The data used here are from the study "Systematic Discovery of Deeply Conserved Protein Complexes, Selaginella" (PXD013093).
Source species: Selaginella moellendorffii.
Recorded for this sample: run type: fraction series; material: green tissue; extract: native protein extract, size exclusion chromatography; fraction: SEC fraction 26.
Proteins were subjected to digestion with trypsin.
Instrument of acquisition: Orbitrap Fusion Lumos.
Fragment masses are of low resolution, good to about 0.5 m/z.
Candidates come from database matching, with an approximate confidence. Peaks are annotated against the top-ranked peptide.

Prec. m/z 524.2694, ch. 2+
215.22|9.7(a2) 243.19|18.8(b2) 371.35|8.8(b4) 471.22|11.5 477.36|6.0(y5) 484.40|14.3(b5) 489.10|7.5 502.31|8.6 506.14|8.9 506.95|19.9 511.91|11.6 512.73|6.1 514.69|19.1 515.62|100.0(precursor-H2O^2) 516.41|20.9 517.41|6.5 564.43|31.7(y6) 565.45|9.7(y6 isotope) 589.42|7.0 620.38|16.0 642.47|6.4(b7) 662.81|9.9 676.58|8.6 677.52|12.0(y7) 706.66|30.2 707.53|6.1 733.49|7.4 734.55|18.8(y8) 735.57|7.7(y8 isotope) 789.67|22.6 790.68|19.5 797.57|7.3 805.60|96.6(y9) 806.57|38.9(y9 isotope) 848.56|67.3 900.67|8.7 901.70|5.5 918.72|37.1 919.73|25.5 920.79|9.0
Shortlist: {"IEAGISASDGK": 0.99}
Formula: C43H74N12O18
Intensity explained: 48%
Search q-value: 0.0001
Stretches of unproven order: I1-E2, S8-K11